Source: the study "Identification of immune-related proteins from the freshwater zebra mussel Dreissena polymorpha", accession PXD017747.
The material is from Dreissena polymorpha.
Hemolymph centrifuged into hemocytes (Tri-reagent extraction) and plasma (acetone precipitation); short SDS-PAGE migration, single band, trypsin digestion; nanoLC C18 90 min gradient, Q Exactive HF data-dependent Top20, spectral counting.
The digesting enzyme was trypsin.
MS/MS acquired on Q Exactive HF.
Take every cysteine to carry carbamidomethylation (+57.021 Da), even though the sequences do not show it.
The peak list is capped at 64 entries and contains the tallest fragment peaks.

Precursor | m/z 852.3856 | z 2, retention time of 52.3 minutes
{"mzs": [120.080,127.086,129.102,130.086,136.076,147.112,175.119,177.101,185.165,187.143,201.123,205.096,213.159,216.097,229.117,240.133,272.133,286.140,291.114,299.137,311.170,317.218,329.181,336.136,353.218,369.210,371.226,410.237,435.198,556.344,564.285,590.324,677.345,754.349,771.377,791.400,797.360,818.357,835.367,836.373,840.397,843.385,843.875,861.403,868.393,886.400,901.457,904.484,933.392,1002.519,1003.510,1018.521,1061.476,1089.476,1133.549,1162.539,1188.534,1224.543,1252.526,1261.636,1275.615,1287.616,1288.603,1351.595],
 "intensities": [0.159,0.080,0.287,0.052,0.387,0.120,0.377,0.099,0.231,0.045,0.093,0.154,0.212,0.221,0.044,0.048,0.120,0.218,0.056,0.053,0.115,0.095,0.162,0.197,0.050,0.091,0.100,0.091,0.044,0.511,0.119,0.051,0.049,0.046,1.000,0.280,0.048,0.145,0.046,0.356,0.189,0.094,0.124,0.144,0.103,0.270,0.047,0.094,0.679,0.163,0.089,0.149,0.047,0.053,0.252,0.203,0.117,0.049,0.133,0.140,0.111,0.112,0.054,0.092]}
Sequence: GFMYYRN(deam)GVYYNR - 99%
Modifications: deamidation on N7
Chemical formula: C79H106N20O21S
Calculated monoisotopic mass: 1702.7562 Da
Explained intensity: 43%
Bond coverage: 7 of 12
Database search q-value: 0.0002
Organism: Dreissena polymorpha
Observed mass: 1702.757 Da
Stretches of unproven order: G1-F2, Y4-R6, G8-V9, Y11-N12
Fragment matches:
imm. F: 120.080
imm. Y: 136.076
y1: 175.119
a2: 177.101
b2: 205.096
y2-NH3: 272.133
b3: 336.136
y3-NH3: 435.198
y6-NH3: 754.349
y6: 771.377
b6: 818.357
parent-H2O++: 843.385
parent-NH3++: 843.875
y7: 886.400
b7: 933.392
a9: 1061.476
b9: 1089.476
y9-NH3: 1188.534
a10: 1224.543
b10: 1252.526
y10-NH3: 1351.595